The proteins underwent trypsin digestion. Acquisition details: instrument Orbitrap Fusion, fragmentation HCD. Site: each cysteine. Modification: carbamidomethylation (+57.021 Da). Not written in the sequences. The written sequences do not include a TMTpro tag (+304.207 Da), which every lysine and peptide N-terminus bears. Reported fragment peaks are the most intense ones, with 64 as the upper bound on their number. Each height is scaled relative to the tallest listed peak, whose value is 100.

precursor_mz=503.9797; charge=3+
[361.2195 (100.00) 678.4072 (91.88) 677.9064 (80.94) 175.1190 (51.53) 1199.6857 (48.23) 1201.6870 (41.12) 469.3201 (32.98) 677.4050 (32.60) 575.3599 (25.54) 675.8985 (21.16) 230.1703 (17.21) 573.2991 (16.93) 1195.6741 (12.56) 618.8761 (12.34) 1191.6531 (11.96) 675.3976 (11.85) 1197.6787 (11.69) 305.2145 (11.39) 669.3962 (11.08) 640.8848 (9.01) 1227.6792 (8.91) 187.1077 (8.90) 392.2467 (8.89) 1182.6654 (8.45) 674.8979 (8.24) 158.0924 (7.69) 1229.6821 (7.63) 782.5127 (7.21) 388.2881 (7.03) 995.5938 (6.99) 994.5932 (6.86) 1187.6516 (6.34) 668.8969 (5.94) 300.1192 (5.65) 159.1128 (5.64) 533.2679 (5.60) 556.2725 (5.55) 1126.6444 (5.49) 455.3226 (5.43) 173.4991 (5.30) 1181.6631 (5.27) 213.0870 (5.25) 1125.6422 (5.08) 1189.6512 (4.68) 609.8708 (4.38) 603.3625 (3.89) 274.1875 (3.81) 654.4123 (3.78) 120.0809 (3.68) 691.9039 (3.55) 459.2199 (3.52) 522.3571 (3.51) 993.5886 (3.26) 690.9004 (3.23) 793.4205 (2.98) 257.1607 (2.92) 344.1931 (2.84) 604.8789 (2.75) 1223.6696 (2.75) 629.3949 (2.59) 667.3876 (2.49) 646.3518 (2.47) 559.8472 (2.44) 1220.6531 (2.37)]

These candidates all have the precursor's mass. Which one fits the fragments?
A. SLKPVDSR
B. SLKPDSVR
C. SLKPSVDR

Select B (SLKPDSVR). How many b and y ions does each candidate match? 5 for A, 9 for B and 5 for C.

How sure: 0.99
Assigned peaks: 175.1190 = y1, 274.1875 = y2, 361.2195 = y3, 573.2991 = y5, 559.8472 = y7++, 392.2467 = b1, 469.3201 = b3++, 575.3599 = b5++, 618.8761 = b6++, 158.0924 = y1-NH3, 257.1607 = y2-NH3, 344.1931 = y3-NH3, 459.2199 = y4-NH3, 556.2725 = y5-NH3, 609.8708 = b6-H2O++, 300.1192 = int(PDS), 305.2145 = cleaved tag